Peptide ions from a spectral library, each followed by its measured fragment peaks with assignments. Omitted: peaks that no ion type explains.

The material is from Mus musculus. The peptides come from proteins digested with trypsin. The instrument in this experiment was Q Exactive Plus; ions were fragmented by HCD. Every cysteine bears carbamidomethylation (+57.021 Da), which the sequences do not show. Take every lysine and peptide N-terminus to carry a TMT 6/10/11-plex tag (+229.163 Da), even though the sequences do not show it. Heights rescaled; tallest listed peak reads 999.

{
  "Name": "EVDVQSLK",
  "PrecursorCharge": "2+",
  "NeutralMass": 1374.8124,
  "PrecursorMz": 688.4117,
  "peak_mz": [230.170, 331.217, 359.212, 376.274, 458.280, 489.358, 573.306, 576.390, 654.358, 672.374, 800.433, 803.516, 918.544],
  "intensity": [999, 137, 301, 373, 77, 62, 375, 79, 71, 89, 104, 132, 68],
  "assignment": ["intact tag", "a1", "b1", "y1", "b2", "y2", "b3", "y3", "b4-H2O", "b4", "b5", "y5", "y6"]
}
ID confidence: 0.99

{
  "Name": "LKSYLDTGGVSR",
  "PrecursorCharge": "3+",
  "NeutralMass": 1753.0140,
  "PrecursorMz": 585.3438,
  "peak_mz": [112.087, 136.075, 158.092, 175.118, 230.169, 245.124, 315.259, 343.253, 350.758, 394.274, 475.260, 475.806, 532.348, 576.308, 579.342, 589.861, 668.896, 691.335, 697.406, 706.386],
  "intensity": [85, 97, 201, 516, 999, 212, 137, 149, 77, 193, 80, 308, 151, 690, 153, 596, 201, 105, 333, 109],
  "assignment": ["R-NH3 immonium", "Y immonium", "y1-NH3", "y1", "intact tag", "y2-NH3", "a1", "b1", "b2^2", "b3^2", "y5", "b4^2", "b5^2", "y6", "p-H2O^3", "b6^2", "b8^2", "y7", "b9^2", "y11^2"]
}
ID confidence: 0.99

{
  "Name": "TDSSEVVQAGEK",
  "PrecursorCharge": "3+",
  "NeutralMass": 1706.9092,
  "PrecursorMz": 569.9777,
  "peak_mz": [101.071, 102.055, 187.071, 228.134, 230.170, 372.215, 376.275, 446.244, 487.307, 505.316, 533.276, 562.339, 602.297, 620.308, 633.376, 721.355, 744.409, 749.350, 761.433, 820.423, 848.418, 947.484],
  "intensity": [108, 91, 42, 91, 377, 65, 999, 72, 38, 87, 65, 423, 49, 86, 280, 123, 87, 727, 77, 58, 401, 79],
  "assignment": ["Q immonium", "E immonium", "int(GE)", "int(VQ)", "intact tag", "y5-H2O^2", "y1", "b2", "y2-H2O", "y2", "b3", "y3", "b4-H2O", "b4", "y4", "a5", "y5-NH3", "b5", "y5", "a6", "b6", "b7"]
}
ID confidence: 0.99

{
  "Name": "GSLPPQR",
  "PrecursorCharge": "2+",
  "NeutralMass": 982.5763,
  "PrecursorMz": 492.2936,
  "peak_mz": [158.092, 175.118, 230.169, 287.190, 323.170, 346.228, 374.222, 459.310, 480.255, 483.283, 487.306, 497.282],
  "intensity": [213, 875, 999, 109, 100, 97, 280, 205, 268, 241, 981, 202],
  "assignment": ["y1-NH3", "y1", "intact tag", "b1", "int(PPQ)", "a2", "b2", "a3", "y4-NH3", "p-H2O^2", "b3", "y4"]
}
ID confidence: 0.98

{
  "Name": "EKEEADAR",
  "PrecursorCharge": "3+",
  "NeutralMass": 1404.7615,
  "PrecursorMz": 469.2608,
  "peak_mz": [112.087, 158.092, 175.119, 229.129, 230.170, 246.156, 331.218, 359.212, 423.260, 487.781, 523.300, 580.813],
  "intensity": [28, 85, 168, 81, 155, 999, 19, 34, 55, 83, 52, 587],
  "assignment": ["R-NH3 immonium", "y1-NH3", "y1", "y2-NH3", "intact tag", "y2", "a1", "b1", "b3^2", "b4^2", "b5^2", "b6^2"]
}
ID confidence: 0.99

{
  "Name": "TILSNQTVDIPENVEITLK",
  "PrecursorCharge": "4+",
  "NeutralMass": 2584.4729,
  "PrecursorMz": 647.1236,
  "peak_mz": [101.071, 173.128, 186.123, 187.143, 199.107, 201.123, 202.081, 214.118, 215.138, 227.102, 230.169, 316.149, 331.216, 341.144, 376.274, 440.212, 444.300, 489.358, 557.384, 569.254, 590.405, 626.405, 644.416, 703.488, 758.458, 832.530, 886.515, 969.552, 1201.658, 1314.741],
  "intensity": [61, 89, 82, 134, 160, 143, 98, 78, 128, 334, 255, 118, 142, 628, 999, 213, 484, 519, 570, 164, 768, 117, 280, 321, 216, 244, 120, 76, 166, 62],
  "assignment": ["Q immonium", "int(LS-CO)", "int(NV-CO)", "int(IT-CO)", "int(PE-CO)", "int(LS)", "int(SN)", "int(NV)", "int(IT)", "int(PE)", "intact tag", "int(TVD)", "b1", "int(PEN)", "y1", "int(PENV)", "b2", "y2", "b3", "int(PENVE)", "y3", "b4-H2O", "b4", "y4", "b5", "y5", "b6", "b7-H2O", "b9", "b10"]
}
ID confidence: 0.99